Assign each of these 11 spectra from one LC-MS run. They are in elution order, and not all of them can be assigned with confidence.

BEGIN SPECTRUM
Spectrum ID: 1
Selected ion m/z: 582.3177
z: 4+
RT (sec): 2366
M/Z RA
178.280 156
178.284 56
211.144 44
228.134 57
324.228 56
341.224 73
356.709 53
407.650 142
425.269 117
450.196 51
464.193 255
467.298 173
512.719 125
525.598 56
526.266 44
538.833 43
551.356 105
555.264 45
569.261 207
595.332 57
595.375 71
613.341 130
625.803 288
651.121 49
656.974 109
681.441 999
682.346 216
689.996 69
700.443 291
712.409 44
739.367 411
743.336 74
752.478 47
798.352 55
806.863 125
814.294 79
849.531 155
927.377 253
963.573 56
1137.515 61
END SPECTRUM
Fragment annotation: y_6 at 681.441 | y_6²⁺ at 341.224 | y_7 +A at 752.478 | y_8 +P at 849.531 | y_8²⁺ at 425.269 | y_9 +N at 963.573 | y_10²⁺ +L at 538.833 | y_11²⁺ +I at 595.375 | y_13²⁺ +PI at 700.443 | y_13³⁺ at 467.298 | b_6 at 814.294 | b_6²⁺ at 407.650 | b_7 +I at 927.377 | b_7²⁺ at 464.193 | b_8²⁺ +P at 512.719 | b_9 +I at 1137.515 | b_9²⁺ at 569.261 | b_10²⁺ +I at 625.803 | b_11²⁺ +L at 682.346 | b_12²⁺ +N at 739.367 | b_13³⁺ +P at 525.598 | IP internal at 211.144 | LN internal at 228.134 | IPI internal at 324.228 | PIILN internal at 551.356
Putative IDs:
#1 YC[+71.0371]HSHDIPIILNPAPARPLK | 0.90
Neutral mass: 2325.242 Da

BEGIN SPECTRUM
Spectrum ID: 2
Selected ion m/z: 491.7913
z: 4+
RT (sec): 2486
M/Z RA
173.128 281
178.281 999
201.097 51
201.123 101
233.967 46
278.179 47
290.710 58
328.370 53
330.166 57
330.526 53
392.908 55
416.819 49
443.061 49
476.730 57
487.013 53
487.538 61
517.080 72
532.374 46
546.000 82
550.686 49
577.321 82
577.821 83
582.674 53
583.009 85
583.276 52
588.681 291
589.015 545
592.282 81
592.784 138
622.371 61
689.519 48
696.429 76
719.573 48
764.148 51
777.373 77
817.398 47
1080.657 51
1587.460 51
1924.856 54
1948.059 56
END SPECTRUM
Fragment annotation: no ion series assigned
Putative IDs: unidentified
Neutral mass: 1963.136 Da

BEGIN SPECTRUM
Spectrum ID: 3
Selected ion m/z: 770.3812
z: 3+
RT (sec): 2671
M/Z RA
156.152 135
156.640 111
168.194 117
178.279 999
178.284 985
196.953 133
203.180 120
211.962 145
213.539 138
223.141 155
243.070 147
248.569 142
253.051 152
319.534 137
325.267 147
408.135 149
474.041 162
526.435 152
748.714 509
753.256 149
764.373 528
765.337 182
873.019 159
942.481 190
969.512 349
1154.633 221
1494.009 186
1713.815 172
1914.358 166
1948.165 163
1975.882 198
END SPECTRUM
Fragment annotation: no ion series assigned
Putative IDs: no reliable match
Neutral mass: 2308.122 Da

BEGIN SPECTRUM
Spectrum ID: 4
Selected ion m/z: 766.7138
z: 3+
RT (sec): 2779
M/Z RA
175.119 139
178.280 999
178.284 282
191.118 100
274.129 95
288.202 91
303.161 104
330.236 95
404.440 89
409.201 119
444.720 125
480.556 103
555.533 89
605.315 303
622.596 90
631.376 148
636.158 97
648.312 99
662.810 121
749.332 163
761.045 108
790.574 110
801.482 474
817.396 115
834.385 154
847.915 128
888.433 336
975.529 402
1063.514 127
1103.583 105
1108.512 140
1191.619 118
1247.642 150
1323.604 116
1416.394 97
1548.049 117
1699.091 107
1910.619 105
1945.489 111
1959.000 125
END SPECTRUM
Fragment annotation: y_1 +R at 175.119 | y_2 +L at 288.202 | y_5 +TEI at 631.376 | y_7 +GL at 801.482 | y_8 +C[+71.0371] at 975.529 | y_9 +Q at 1103.583 | y_11 +GS at 1247.642 | b_5 at 605.315 | b_5²⁺ at 303.161 | b_7 +PD at 817.396 | b_7²⁺ at 409.201 | b_8 +A at 888.433 | b_8²⁺ at 444.720 | b_10 +YG at 1108.512 | b_12 +SQ at 1323.604 | b_13²⁺ +C[+71.0371] at 749.332 | b_15²⁺ +GL at 834.385 | parent-NH3³⁺ at 761.045
Putative IDs:
#1 HVRPDPDAYGSQC[+71.0371]GLTEILR | 0.90
Neutral mass: 2297.120 Da

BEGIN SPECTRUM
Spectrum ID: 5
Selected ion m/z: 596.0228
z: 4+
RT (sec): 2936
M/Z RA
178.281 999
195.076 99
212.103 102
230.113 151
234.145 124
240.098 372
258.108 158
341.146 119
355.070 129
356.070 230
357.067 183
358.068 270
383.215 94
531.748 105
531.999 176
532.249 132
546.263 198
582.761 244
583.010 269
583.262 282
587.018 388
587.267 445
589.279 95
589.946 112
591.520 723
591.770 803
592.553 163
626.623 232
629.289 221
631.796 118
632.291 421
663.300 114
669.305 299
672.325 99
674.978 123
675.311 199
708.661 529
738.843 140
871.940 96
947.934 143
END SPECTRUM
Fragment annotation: y_2 +SK at 234.145 | y_5 +HEE at 629.289 | y_13³⁺ at 546.263 | y_14³⁺ +E at 589.279 | y_15²⁺ +E at 947.934 | y_15³⁺ at 632.291 | y_16³⁺ +Q at 674.978 | y_17³⁺ +T at 708.661 | y_17⁴⁺ at 531.748 | b_2 +EQ at 258.108 | b_2-H2O at 240.098 | b_3-H2O at 341.146 | a_2 at 230.113 | parent-H2O⁴⁺ at 591.520 | parent-NH3⁴⁺ at 591.770 | y_17⁴⁺ iso1 at 531.999 | y_17⁴⁺ iso2 at 532.249 | y_16³⁺ iso1 at 675.311
Putative IDs:
#1 EQTQEEFFHTFNTLHEESK | 0.90
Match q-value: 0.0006
Neutral mass: 2380.062 Da

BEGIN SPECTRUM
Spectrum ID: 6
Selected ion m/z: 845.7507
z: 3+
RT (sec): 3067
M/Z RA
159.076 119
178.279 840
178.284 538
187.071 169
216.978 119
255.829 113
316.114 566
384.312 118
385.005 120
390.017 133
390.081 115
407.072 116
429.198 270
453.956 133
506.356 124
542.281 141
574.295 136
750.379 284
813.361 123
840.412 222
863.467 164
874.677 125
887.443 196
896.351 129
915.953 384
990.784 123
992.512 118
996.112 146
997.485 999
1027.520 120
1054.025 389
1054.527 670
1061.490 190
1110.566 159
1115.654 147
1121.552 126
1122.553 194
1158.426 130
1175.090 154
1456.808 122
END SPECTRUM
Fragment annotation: y_6 at 750.379 | y_7 +L at 863.467 | y_8 +E at 992.512 | y_9 +E at 1121.552 | y_15²⁺ at 887.443 | y_16²⁺ +G at 915.953 | y_17²⁺ +Y at 997.485 | y_18²⁺ +I at 1054.025 | y_19²⁺ +I at 1110.566 | y_20²⁺ +E at 1175.090 | b_2 +DA at 187.071 | b_3 +E at 316.114 | b_4 +I at 429.198 | b_5 +I at 542.281 | a_2 at 159.076 | y_18²⁺ iso1 at 1054.527
Putative IDs:
#1 DAEIIYGHNATTKEELTTMIER | 0.90
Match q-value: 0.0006
Neutral mass: 2534.230 Da

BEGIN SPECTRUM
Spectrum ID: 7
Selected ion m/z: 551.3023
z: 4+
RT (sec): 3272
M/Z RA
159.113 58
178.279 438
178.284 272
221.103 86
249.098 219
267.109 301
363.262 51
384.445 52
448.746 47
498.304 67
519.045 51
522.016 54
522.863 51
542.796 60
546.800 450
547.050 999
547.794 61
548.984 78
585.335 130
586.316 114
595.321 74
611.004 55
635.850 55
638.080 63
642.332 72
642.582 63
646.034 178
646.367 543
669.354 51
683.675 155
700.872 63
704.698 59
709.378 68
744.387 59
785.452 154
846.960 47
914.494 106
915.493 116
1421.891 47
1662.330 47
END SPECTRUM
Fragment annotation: y_4 at 498.304 | y_5 +S at 585.335 | y_7 +SI at 785.452 | y_8 +E at 914.494 | y_11²⁺ +GTV at 586.316 | y_18³⁺ at 646.034 | y_19⁴⁺ +H at 519.045 | b_2 +EH at 267.109 | b_11²⁺ at 595.321 | b_13²⁺ +VE at 709.378 | y_8-H2O²⁺ at 448.746 | b_2-H2O at 249.098 | b_12-H2O²⁺ at 635.850 | parent-H2O⁴⁺ at 546.800 | parent-NH3⁴⁺ at 547.050 | y_8 iso1 at 915.493
Putative IDs:
#1 EHPVRIDIAGTVESISHITK | 0.90
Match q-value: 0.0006
Neutral mass: 2201.180 Da

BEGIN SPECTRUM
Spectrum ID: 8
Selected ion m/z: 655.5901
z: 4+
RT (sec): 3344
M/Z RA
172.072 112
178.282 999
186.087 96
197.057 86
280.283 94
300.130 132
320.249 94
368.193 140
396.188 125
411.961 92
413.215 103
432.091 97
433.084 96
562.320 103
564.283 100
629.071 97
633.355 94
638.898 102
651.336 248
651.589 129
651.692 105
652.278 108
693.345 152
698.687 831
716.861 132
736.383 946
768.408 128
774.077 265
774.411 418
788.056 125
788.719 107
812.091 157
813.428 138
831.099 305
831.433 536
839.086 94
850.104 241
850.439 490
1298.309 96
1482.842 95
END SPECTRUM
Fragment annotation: y_4 at 562.320 | y_5 +A at 633.355 | y_17³⁺ at 698.687 | y_18³⁺ +L at 736.383 | y_19³⁺ +L at 774.077 | y_20³⁺ +N at 812.091 | y_21³⁺ +G at 831.099 | y_22³⁺ +G at 850.104 | b_3 +AGG at 186.087 | b_4 +N at 300.130 | b_5 +L at 413.215 | b_13²⁺ at 716.861 | b_5-NH3 at 396.188 | parent-NH3⁴⁺ at 651.336 | GN internal at 172.072 | parent-NH3⁴⁺ iso1 at 651.589 | y_19³⁺ iso1 at 774.411 | y_21³⁺ iso1 at 831.433 | y_22³⁺ iso1 at 850.439
Putative IDs:
#1 AGGNLLTYRELDEQANQLAHHLR | 0.90
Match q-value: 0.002
Neutral mass: 2618.331 Da

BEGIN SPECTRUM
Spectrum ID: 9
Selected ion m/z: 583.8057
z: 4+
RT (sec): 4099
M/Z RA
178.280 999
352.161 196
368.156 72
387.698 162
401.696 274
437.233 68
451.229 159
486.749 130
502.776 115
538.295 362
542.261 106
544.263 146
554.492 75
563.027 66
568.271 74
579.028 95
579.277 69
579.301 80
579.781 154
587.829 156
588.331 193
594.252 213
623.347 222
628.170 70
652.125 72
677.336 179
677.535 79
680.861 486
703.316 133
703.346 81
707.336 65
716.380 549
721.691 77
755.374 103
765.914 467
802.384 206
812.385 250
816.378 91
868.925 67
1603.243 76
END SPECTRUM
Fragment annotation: y_8²⁺ at 502.776 | y_9²⁺ +A at 538.295 | y_10²⁺ +V at 587.829 | y_11²⁺ +A at 623.347 | y_12²⁺ +D at 680.861 | y_13²⁺ +A at 716.380 | y_14²⁺ +V at 765.914 | b_6 at 703.316 | b_6²⁺ at 352.161 | b_7 +V at 802.384 | b_7²⁺ at 401.696 | b_8²⁺ +V at 451.229 | b_9²⁺ +A at 486.749 | b_10²⁺ +D at 544.263 | b_11²⁺ +A at 579.781 | parent-H2O⁴⁺ at 579.301 | y_10²⁺ iso1 at 588.331
Putative IDs:
#1 DLHEHAVVADAVAAALRPFC[+71.0371]R | 0.90
Neutral mass: 2331.194 Da

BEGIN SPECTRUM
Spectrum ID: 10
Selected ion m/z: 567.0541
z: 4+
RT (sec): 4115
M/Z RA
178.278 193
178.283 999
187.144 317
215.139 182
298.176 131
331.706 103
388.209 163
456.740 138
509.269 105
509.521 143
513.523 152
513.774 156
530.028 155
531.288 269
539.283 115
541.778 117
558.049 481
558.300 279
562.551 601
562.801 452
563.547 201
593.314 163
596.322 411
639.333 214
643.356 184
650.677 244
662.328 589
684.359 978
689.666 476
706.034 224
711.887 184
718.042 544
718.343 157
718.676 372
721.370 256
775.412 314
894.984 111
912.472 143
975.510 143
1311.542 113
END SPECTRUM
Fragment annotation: y_4 at 531.288 | y_5 +M at 662.328 | y_6 +L at 775.412 | y_6²⁺ at 388.209 | y_7 +H at 912.472 | y_7²⁺ at 456.740 | y_10²⁺ +FLL at 643.356 | y_11²⁺ +H at 711.887 | y_14³⁺ +HNL at 596.322 | y_15²⁺ +Y at 975.510 | y_15³⁺ at 650.677 | y_16³⁺ +T at 684.359 | y_16⁴⁺ at 513.523 | y_17³⁺ +T at 718.042 | b_2 +LT at 215.139 | b_3-H2O at 298.176 | a_2 at 187.144 | parent-H2O⁴⁺ at 562.551 | parent-NH3⁴⁺ at 562.801 | y_16⁴⁺ iso1 at 513.774
Putative IDs:
#1 LTTYHNLHFLLHLMEQVR | 0.99
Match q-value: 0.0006
Neutral mass: 2264.187 Da

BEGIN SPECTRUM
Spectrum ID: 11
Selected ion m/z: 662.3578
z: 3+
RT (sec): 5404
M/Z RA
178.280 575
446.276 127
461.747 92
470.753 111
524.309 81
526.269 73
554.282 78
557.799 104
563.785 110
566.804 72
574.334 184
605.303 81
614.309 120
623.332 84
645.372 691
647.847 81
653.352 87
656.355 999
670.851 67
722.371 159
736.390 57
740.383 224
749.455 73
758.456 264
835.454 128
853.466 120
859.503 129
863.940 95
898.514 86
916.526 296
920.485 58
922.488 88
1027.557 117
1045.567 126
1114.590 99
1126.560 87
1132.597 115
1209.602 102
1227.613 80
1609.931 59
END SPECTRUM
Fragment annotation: no ion series assigned
Putative IDs: no confident match
Neutral mass: 1984.052 Da

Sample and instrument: The origin of the sample is Bacillus subtilis subsp. subtilis str. 168. The sample: strain: 168; material: cells, soluble proteome; treatment: in-cell crosslinking with DSSO; extract: crosslinked peptides enriched by cation exchange and size exclusion chromatography. Enzyme used for proteolysis: trypsin. Source instrument: Orbitrap Fusion Lumos.